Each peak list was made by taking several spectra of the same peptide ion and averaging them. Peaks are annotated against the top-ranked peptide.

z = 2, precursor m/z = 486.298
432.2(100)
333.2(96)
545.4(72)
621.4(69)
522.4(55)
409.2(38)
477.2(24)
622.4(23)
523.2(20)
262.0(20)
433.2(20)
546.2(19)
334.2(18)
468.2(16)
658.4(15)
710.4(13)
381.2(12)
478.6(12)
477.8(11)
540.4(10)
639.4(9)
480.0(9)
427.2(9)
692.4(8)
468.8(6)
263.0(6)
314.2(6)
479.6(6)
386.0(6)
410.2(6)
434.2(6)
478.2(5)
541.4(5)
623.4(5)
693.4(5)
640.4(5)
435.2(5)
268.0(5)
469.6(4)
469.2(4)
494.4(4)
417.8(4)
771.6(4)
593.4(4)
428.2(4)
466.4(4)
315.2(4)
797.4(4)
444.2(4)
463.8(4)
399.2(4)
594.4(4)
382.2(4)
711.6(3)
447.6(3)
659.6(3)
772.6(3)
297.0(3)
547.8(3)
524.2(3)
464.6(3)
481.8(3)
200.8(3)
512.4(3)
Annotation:
262.0 → y2
333.2 → y3
432.2 → y4
545.4 → y5
658.4 → y6
314.2 → b3
427.2 → b4
540.4 → b5
639.4 → b6
710.4 → b7
797.4 → b8
409.2 → b4-18
522.4 → b5-18
621.4 → b6-18
692.4 → b7-18
477.2 → precursor-18^2
410.2 → b4-18 iso1
433.2 → y4 iso1
622.4 → b6-18 iso1
659.6 → y6 iso1
693.4 → b7-18 iso1
711.6 → b7 iso1
Call: EALLLVASR (secure)
Mods: none | Cleavages seen: 6 of 8

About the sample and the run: The sample originates from Danio rerio. The peptide ions were fragmented by CID. Fragment tolerance: 0.5 m/z.